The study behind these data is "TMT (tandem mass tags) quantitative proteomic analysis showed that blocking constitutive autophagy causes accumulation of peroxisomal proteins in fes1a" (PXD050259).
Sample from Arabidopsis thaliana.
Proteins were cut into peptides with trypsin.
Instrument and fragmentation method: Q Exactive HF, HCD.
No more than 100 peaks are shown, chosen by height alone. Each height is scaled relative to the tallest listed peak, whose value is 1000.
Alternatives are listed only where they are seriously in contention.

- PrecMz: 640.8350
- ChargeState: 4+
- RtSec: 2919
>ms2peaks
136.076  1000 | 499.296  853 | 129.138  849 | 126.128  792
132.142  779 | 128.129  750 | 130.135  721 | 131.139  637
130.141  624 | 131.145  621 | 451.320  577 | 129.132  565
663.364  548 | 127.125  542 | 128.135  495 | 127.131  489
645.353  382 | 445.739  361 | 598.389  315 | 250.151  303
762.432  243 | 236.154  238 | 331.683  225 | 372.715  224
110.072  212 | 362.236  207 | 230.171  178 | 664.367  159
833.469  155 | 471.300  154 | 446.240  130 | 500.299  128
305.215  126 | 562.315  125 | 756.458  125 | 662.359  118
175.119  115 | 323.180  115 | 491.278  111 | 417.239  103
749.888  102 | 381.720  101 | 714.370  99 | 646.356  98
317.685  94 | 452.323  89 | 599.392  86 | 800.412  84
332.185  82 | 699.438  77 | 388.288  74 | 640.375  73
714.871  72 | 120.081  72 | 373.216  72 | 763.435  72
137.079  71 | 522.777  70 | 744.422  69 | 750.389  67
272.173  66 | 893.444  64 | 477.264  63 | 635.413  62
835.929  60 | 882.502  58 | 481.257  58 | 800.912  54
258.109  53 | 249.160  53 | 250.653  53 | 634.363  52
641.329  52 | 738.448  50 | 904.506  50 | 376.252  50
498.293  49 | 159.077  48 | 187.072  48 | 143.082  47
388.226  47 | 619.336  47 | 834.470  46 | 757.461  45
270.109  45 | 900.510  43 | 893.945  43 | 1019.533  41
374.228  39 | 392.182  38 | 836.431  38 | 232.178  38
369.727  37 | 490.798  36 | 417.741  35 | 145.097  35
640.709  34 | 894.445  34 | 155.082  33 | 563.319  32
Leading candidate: (+304.21)-GHYLN(+0.98)ATAGTC(+57.02)EEMIK(+304.21)R
Assignment confidence: tentative
Competing matches: (+304.21)-GHYLN(+0.98)ATAGTC(+57.02)EEMLK(+304.21)R (tentative)
Peaks accounted for under the best match:
- 110.072: immonium H
- 126.128: reporter
- 127.125: reporter
- 127.131: reporter
- 128.129: reporter
- 128.135: reporter
- 129.132: reporter
- 129.138: reporter
- 130.135: reporter
- 130.141: reporter
- 131.139: reporter
- 131.145: reporter
- 132.142: reporter
- 136.076: immonium Y
- 137.079: immonium Y isotope
- 159.077: internal GT
- 175.119: y1+
- 187.072: internal N(+0.98)A
- 250.151: b2++
- 250.653: b2++ isotope
- 305.215: whole tag
- 331.683: b3++
- 332.185: b3++ isotope
- 362.236: b1+
- 388.226: b4++
- 392.182: internal YLN(+0.98)
- 445.739: b5++
- 446.240: b5++ isotope
- 471.300: a2+
- 481.257: b6++
- 490.798: y5++
- 499.296: b2+
- 500.299: b2+ isotope
- 522.777: b7-H2O++
- 634.363: a3+
- 662.359: b3+
- 714.370: y9++
- 714.871: y9++ isotope
- 749.888: y10++
- 750.389: y10++ isotope
- 800.412: y11++
- 800.912: y11++ isotope
- 835.929: y12++
- 836.431: y12++ isotope
- 893.444: y13++
- 893.945: y13++ isotope
- 894.445: y13++ 2nd isotope